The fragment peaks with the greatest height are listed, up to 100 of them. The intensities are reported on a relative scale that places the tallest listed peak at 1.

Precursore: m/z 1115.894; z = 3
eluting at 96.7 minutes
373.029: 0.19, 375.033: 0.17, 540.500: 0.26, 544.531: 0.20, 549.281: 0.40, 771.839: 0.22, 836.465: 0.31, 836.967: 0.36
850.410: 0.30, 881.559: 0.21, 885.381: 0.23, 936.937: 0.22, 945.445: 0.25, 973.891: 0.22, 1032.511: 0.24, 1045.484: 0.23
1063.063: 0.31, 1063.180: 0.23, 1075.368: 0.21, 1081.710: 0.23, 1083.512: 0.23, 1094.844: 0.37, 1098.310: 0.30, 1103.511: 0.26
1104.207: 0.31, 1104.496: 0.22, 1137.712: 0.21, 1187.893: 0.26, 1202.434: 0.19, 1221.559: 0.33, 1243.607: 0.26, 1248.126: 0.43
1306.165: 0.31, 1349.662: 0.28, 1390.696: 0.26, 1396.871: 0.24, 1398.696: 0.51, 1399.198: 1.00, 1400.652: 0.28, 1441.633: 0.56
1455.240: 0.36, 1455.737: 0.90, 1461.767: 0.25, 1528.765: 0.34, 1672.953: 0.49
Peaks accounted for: 549.281 = y4+, 850.410 = y7+ +DSV, 1221.559 = y10+ +NQE, 1441.633 = y12+ +GY, 771.839 = y13++ +T, 1248.126 = b23++, 1398.696 = b26++ +DSV, 1455.240 = b27++ +I, 1528.765 = b28++ +M(ox), 1399.198 = b26++ M+1, 1455.737 = b27++ M+1
Sequences that fit:
1) FRELPAGINSIVAIASYTGYNQEDSVIM(ox)NR isolated at M+1	possible, 45%
2) FRELPAGIN(deam)SIVAIASYTGYNQEDSVIM(ox)NR	unlikely, 10%
3) another sequence or form	possible, 45%
Precursor neutral mass: 3344.660 Da (M+1 peak)

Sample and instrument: Derived from Mus musculus. Peptides were produced with trypsin as the protease. Instrument used: Orbitrap Fusion Lumos. Fragmentation used: CID.